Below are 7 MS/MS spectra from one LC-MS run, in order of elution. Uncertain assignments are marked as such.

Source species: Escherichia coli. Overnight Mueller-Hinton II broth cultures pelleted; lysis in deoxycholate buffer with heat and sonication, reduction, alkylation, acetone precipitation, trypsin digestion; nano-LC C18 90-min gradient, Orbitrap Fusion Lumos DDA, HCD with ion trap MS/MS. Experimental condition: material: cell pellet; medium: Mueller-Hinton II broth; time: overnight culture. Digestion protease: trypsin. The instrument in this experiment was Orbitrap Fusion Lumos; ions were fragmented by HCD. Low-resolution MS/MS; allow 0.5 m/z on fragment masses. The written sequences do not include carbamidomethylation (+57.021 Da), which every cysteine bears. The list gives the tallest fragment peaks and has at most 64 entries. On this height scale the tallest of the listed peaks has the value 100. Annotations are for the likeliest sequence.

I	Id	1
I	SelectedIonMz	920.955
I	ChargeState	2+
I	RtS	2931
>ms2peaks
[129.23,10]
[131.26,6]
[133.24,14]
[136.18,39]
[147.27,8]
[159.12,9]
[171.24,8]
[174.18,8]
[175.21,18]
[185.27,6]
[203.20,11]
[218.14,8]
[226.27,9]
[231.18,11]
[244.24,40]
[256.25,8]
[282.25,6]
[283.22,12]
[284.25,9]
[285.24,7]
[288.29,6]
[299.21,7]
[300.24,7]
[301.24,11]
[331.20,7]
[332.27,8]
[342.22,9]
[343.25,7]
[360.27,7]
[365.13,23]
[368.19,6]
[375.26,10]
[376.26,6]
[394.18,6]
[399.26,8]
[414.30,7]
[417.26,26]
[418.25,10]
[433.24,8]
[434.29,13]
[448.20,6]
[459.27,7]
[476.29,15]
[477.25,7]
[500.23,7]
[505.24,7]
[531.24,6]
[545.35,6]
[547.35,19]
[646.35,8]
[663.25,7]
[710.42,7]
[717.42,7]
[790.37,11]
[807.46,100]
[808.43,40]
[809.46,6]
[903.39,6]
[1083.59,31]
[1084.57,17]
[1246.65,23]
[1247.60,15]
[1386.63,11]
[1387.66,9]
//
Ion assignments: 244.24 y2 | 136.18 imm. Y | 417.26 y3-NH3 | 547.35 y4 | 434.29 y3 | 418.25 y3-NH3+i | 129.23 y1-H2O | 226.27 y2-H2O | 159.12 b2 | 342.22 b5-H2O | 147.27 y1 | 332.27 a5 | 646.35 y5 | 218.14 a3 | 663.25 b8-H2O | 505.24 b6-H2O | 717.42 y6 | 360.27 b5 | 131.26 a2
Candidates:
* TGSGGYGTTNDIAVIW[+3.9949]PK - 0.40

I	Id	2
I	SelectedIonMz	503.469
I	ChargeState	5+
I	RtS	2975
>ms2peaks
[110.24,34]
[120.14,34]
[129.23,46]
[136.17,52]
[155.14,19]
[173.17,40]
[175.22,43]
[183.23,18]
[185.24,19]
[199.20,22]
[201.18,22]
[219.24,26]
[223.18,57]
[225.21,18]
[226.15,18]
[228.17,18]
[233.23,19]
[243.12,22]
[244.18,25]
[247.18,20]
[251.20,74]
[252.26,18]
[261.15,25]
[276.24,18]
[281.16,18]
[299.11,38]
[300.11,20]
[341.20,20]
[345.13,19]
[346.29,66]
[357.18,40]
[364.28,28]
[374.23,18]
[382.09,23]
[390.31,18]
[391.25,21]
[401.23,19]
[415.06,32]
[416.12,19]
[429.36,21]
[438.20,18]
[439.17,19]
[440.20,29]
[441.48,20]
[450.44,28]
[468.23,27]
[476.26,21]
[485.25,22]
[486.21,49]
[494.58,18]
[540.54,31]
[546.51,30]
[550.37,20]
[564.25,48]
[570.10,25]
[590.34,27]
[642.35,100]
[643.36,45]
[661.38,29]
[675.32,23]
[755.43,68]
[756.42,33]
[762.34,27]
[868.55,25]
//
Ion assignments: 175.22 y1 | 110.24 imm. H | 120.14 a1 | 546.51 y15^3 | 661.38 y6 | 590.34 y5 | 762.34 y7 | 675.32 y12^2 | 247.18 b2 | 550.37 y10^2
Candidates:
* M[+15.9949]VSLTGSIATGEHIISHTASSIKR with an M+1 precursor - 0.99

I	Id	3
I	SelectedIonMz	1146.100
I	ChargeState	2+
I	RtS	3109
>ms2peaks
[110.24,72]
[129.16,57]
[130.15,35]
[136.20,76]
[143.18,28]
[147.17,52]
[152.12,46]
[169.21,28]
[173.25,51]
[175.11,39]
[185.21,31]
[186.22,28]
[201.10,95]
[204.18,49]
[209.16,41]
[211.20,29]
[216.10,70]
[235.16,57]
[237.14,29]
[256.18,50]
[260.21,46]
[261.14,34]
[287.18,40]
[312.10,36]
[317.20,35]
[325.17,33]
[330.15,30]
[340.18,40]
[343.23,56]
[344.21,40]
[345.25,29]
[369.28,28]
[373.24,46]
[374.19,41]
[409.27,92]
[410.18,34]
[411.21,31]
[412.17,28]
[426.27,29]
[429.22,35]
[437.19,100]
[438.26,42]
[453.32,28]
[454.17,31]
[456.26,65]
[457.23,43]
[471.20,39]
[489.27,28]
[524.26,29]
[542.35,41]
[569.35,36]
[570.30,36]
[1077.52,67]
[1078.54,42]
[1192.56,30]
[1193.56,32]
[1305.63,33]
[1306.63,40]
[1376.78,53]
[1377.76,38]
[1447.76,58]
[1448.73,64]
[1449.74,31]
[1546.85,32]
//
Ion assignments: 136.20 imm. Y | 1077.52 y9 | 1448.73 y13+i | 1447.76 y13 | 129.16 y1-H2O | 343.23 b4 | 1376.78 y12 | 147.17 y1 | 256.18 b3 | 204.18 y2 | 1078.54 y9+i | 542.35 b6 | 471.20 b5 | 1377.76 y12+i | 317.20 y3 | 1305.63 y11 | 325.17 b4-H2O | 1546.85 y14 | 1192.56 y10 | 524.26 b6-H2O | 143.18 b2 | 453.32 b5-H2O
Candidates:
* AAISQASDVAALDNVRVEYLGK with an M+1 precursor - 0.85

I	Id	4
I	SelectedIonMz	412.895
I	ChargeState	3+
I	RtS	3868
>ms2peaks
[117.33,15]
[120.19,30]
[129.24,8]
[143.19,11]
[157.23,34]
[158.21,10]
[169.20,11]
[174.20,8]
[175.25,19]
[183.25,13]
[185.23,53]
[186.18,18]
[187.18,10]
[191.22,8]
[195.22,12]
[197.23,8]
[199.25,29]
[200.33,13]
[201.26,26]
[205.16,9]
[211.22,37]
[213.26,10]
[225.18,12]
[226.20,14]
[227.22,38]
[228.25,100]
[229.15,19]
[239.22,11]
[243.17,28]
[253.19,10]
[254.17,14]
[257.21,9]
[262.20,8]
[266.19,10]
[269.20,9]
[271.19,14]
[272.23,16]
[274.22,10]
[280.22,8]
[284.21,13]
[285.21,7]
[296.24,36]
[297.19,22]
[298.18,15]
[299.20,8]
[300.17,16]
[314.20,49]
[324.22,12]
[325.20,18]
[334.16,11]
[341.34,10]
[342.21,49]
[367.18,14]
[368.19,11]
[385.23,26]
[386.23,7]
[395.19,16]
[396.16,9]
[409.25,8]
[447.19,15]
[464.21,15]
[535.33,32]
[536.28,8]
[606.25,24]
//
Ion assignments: 185.23 b2 | 314.20 b3-H2O | 157.23 a2 or y1-H2O | 535.33 y4 | 120.19 imm. F | 606.25 y5 | 175.25 y1 | 464.21 y3 | 274.22 y2 | 536.28 y4+i
Candidates:
* LAFGELAAW[+3.9949]VR - 0.90

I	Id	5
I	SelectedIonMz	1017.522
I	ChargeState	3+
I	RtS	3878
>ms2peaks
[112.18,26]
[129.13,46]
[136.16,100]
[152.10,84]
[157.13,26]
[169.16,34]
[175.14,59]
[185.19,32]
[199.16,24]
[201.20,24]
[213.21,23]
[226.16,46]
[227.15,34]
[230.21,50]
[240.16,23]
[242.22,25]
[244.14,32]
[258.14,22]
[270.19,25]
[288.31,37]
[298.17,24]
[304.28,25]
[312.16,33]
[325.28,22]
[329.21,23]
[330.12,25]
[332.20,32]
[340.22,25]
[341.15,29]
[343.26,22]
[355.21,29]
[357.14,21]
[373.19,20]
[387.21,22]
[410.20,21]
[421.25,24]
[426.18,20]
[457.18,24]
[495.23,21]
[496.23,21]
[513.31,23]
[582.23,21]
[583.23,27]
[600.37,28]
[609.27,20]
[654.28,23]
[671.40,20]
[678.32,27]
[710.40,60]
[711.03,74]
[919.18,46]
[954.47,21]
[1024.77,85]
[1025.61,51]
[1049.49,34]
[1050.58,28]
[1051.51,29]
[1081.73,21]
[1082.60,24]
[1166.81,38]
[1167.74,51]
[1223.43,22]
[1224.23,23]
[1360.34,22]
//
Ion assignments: 1024.77 y19^2 | 710.40 y12^2 | 175.14 y1 | 919.18 y17^2 | 1049.49 b21^2 | 332.20 b3 | 185.19 b2 | 1051.51 y9 | 157.13 a2 or y1-H2O | 304.28 y2 | 421.25 y7^2 | 1360.34 y26^2 | 954.47 y8
Candidates:
* AIM[+15.9949]ASDLGLNPN[+0.9840]SAGSDIRVPLPPLTEER - 0.45
* AIM[+15.9949]ASDLGLN[+0.9840]PNSAGSDIRVPLPPLTEER - 0.25
* AIM[+15.9949]ASDLGLNPNSAGSDIRVPLPPLTEER with an M+1 precursor - 0.15

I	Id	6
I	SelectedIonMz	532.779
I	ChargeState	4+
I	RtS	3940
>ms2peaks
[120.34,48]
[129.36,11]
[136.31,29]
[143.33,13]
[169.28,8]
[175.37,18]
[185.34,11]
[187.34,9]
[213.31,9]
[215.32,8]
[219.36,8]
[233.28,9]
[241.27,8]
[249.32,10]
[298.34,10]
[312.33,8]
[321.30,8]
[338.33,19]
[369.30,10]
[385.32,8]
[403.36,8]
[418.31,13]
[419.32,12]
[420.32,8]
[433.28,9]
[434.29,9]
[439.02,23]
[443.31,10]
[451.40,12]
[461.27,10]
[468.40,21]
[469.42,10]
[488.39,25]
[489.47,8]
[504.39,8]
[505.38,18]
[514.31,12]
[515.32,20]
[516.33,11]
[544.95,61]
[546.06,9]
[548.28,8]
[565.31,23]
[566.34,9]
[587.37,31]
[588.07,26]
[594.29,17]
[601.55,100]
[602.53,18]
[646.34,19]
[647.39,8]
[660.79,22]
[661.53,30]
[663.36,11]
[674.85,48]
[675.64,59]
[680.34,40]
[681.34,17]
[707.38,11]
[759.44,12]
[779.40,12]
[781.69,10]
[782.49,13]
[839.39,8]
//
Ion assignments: 601.55 b10^2 | 544.95 b9^2 | 120.34 imm. F | 674.85 b11^2 | 680.34 y5 | 587.37 b5-H2O | 136.31 imm. Y | 488.39 b8^2 | 565.31 y4 | 439.02 b7^2 | 338.33 y2 | 175.37 y1 | 681.34 y5+i | 451.40 y3 | 779.40 y6 | 663.36 y5-NH3 | 566.34 y4+i | 434.29 y3-NH3 | 433.28 y3-H2O | 548.28 b4 | 321.30 y2-NH3
Candidates:
* FRDEGRDVLLFVDNIYR with an M+1 precursor - 0.85

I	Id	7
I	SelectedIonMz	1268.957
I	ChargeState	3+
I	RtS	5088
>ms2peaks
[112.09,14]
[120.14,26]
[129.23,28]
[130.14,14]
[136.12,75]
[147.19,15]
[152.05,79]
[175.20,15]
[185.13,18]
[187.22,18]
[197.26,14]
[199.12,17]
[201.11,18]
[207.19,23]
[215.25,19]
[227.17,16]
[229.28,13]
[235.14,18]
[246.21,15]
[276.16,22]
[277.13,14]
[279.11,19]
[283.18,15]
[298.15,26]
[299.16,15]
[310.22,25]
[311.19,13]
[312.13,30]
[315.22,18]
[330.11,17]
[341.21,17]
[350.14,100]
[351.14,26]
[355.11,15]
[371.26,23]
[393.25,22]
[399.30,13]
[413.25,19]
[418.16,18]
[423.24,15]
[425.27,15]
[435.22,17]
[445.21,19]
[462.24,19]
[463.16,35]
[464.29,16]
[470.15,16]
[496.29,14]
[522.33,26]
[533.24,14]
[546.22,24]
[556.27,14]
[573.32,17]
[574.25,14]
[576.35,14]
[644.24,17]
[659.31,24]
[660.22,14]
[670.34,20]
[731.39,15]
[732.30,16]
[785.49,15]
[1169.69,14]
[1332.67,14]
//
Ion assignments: 350.14 b3 | 136.12 imm. Y | 463.16 b4 | 351.14 b3+i | 522.33 y4 | 120.14 imm. F | 659.31 b6-H2O | 207.19 a2 | 393.25 y3 | 445.21 b4-H2O | 235.14 b2 | 435.22 a4 | 246.21 y2 | 147.19 y1 | 785.49 y22^3 | 576.35 b5 | 197.26 y3^2
Candidates:
* AYDLLTLAQGEFQADTAVAGLQAAYARDENDEFVK with an M+1 precursor - 0.35